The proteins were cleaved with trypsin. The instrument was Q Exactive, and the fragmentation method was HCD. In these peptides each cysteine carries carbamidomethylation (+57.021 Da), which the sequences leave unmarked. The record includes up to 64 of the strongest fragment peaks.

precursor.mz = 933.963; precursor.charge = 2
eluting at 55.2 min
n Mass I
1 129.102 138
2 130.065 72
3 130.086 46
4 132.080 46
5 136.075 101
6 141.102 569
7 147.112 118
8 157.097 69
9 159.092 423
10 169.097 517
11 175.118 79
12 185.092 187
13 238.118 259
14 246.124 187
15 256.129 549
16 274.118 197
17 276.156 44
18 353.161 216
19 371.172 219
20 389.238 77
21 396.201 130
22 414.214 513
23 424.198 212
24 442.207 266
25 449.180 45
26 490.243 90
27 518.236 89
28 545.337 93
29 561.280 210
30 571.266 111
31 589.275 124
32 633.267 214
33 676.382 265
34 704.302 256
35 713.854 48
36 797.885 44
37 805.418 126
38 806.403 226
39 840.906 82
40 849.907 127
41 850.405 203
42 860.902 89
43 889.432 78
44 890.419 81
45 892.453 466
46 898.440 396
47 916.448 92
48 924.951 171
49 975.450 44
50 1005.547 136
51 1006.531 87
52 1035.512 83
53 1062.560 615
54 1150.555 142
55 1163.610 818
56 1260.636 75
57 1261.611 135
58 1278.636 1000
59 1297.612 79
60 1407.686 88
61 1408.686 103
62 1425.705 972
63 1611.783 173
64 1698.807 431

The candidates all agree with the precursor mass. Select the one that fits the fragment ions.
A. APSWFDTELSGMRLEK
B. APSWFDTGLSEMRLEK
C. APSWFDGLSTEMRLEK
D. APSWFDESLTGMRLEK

Option B. Matched b and y ions: 20 for A, 24 for B, 20 for C and 19 for D.

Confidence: 99%
Identified fragments:
147.112	y1
276.156	y2
389.238	y3
545.337	y4
676.382	y5
805.418	y6
892.453	y7
1005.547	y8
1062.560	y9
1163.610	y10
1278.636	y11
1425.705	y12
1611.783	y13
806.403	y13++
1698.807	y14
849.907	y14++
898.440	y15++
169.097	b2
256.129	b3
442.207	b4
589.275	b5
704.302	b6
975.450	b9
860.902	b15++
129.102	y1-H2O
130.086	y1-NH3
1260.636	y11-H2O
1261.611	y11-NH3
1407.686	y12-H2O
1408.686	y12-NH3
797.885	y13-NH3++
840.906	y14-H2O++
889.432	y15-H2O++
238.118	b3-H2O
424.198	b4-H2O
571.266	b5-H2O
141.102	a2
414.214	a4
561.280	a5
924.951	p-H2O++
157.097	internal PS-CO
185.092	internal PS
246.124	internal SW-CO
274.118	internal SW
353.161	internal PSW-H2O
371.172	internal PSW
449.180	internal WFD
518.236	internal PSWF
633.267	internal PSWFD
159.092	imm W
850.405	y14++ 13C